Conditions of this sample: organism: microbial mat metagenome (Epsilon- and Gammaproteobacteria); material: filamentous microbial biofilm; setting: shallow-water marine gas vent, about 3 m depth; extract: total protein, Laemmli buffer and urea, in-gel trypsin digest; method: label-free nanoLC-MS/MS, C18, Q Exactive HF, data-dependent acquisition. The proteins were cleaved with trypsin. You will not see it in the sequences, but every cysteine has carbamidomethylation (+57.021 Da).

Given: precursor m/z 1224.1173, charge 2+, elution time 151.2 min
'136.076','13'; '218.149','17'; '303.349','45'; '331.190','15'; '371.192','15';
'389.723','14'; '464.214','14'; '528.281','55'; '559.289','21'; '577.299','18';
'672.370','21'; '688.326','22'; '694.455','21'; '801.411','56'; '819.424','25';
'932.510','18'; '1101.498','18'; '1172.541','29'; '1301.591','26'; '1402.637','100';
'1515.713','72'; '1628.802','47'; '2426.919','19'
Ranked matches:
- LEGAYATLLITEADEESIYFAK	0.90
Mods: none
Chemical formula: C112H171N23O38
Precursor error: +1.8 ppm
Share of listed intensity explained: 73%
Bonds covered: 9 of 21
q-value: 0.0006
Measured neutral mass: 2446.220 Da
Annotation:
y12: 1402.637
y13: 1515.713
b8-H2O: 801.411
y4: 528.281
y14: 1628.802
y10: 1172.541
y11: 1301.591
b8: 819.424
b7-H2O: 688.326
b9: 932.510
y9: 1101.498
y2: 218.149
b4: 371.192
imm Y: 136.076